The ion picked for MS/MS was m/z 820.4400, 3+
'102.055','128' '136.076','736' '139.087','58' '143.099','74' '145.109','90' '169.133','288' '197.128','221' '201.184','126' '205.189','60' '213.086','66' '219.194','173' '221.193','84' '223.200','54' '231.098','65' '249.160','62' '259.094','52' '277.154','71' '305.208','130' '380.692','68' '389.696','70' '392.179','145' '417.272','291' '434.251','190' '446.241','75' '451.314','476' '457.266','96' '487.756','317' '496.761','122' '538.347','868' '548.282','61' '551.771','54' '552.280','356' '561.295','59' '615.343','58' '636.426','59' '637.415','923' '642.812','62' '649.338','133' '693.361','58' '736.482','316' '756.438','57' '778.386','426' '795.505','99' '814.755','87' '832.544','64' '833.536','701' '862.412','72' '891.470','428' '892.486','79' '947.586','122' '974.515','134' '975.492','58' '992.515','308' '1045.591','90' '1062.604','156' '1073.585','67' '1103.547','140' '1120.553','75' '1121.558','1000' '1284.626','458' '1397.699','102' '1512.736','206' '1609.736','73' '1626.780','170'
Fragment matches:
- y1, 451.314
- y2, 538.347
- y3, 637.415
- y4, 736.482
- y5, 833.536
- y5(2+), 417.272
- y6, 947.586
- y7, 1062.604
- b1, 434.251
- b3, 649.338
- b4, 778.386
- b5, 891.470
- b6, 992.515
- b7, 1121.558
- b8, 1284.626
- b9, 1397.699
- b10, 1512.736
- b11, 1626.780
- y7-NH3, 1045.591
- b6-H2O, 974.515
- b6-NH3, 975.492
- b7-H2O, 1103.547
- b11-NH3, 1609.736
- precursor-NH3(3+), 814.755
- int(PV-CO), 169.133
- int(PV), 197.128
- int(TE-H2O), 213.086
- int(TE), 231.098
- int(YL-CO), 249.160
- int(YL), 277.154
- int(YLD), 392.179
- immonium E, 102.055
- immonium Y, 136.076
Candidate: (+304.21)-ENTELTEYLDNPVVSK(+304.21), very high, 99%
PTMs: an iTRAQ 8-plex tag on the N-terminus and an iTRAQ 8-plex tag on K16
Chemical formula: C94[13C]14H175N25[15N]2O37
Theoretical neutral mass: 2458.3053 Da
Mass error: -2.9 ppm
Matched intensity: 77%
Cleavages seen: 14 of 15
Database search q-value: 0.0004
Protein match: ATP synthase subunit delta, chloroplastic (atpD, A0T0F0)
Location: 44-59
Taxon: Phaeodactylum tricornutum

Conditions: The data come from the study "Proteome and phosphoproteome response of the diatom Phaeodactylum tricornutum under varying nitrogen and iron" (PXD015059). The origin of the sample is Phaeodactylum tricornutum. Experimental condition: material: cells. Proteolysis: trypsin. Data acquired on LTQ Orbitrap Velos.